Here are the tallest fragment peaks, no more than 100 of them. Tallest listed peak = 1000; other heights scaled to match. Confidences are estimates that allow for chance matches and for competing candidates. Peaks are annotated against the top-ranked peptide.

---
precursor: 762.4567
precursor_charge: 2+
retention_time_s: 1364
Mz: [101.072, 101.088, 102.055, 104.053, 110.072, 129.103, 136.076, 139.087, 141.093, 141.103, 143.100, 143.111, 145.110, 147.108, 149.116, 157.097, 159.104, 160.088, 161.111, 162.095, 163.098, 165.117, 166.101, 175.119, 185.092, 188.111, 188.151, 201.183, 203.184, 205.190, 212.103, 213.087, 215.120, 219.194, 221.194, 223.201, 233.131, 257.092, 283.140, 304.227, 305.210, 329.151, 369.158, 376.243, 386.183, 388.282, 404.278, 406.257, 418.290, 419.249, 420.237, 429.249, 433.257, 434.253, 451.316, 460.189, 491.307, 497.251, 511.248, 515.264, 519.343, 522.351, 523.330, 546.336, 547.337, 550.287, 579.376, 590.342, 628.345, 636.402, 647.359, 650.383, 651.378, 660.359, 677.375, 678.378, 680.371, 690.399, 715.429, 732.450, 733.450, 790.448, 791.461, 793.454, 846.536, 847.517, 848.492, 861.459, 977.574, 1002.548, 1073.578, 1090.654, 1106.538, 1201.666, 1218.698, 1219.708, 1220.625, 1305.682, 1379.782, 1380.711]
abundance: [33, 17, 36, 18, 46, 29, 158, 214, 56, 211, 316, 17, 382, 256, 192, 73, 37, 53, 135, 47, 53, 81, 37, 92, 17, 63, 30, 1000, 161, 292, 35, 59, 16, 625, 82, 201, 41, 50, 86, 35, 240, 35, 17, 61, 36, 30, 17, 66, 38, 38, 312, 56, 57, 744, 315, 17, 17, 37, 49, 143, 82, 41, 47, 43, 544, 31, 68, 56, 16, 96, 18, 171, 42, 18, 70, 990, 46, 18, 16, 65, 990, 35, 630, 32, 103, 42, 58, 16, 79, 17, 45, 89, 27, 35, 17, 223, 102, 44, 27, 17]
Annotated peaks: 451.316 [y_1], 522.351 [y_2], 579.376 [y_3], 636.402 [y_4], 733.450 [y_5], 846.536 [y_6], 977.574 [y_7], 1090.654 [y_8], 434.253 [b_1], 547.337 [b_2], 678.378 [b_3], 791.461 [b_4], 1002.548 [b_7], 1073.578 [b_8], 660.359 [b_3-H2O], 406.257 [a_1], 519.343 [a_2], 650.383 [a_3], 212.103 [PGG internal], 283.140 [PGGA internal], 102.055 [imm(E)], 104.053 [imm(M)], 305.210 [tag ion]
Ranked matches: {"(itraq8)-ELMIPGGAK(itraq8)": "99%"}
Mods: an iTRAQ 8-plex tag on the N-terminus and an iTRAQ 8-plex tag on K9 | Formula: C54[13C]14H118N16[15N]2O18S | Calculated monoisotopic mass: 1522.9003 Da | Precursor mass error: -0.9 ppm | Bonds covered: 8 of 8 | Measured neutral mass: 1522.899 Da

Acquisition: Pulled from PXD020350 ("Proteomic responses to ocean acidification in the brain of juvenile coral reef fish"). The sample was obtained from Acanthochromis polyacanthus. Conditions of this sample: material: whole brain; time: juvenile, 5 weeks old; extract: protein, tryptic peptides, SCX fractionated; mixed channels: control and elevated CO2 (short-term, long-term, inter-generational) for sensitive and tolerant parental phenotypes. Proteolytic enzyme: trypsin. The mass spectrometer used for acquisition was Q Exactive HF.